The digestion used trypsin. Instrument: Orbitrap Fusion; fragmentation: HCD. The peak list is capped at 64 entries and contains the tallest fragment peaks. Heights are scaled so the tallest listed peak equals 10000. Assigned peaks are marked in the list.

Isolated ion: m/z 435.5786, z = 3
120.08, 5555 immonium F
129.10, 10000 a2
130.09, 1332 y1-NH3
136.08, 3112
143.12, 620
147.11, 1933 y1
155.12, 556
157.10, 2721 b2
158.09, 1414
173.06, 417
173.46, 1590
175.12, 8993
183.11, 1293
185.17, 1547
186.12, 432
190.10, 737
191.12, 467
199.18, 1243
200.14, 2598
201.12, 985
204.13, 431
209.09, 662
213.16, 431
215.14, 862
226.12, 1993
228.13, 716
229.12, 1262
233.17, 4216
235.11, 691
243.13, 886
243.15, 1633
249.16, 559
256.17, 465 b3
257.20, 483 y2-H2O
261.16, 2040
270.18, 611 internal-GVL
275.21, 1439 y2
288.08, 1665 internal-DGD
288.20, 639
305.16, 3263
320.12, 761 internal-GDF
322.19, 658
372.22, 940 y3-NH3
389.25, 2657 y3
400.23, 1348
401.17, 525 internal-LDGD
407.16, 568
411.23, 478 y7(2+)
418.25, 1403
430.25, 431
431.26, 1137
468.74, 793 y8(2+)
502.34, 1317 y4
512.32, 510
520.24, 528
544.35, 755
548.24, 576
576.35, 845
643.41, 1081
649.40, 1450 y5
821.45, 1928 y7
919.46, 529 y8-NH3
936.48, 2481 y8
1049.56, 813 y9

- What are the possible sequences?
  VGVLDGDFINKK, probability 0.99

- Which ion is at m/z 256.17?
  m/z 256.17 is assigned as b3, that is, the first 3 residues (VGV), charge 1+.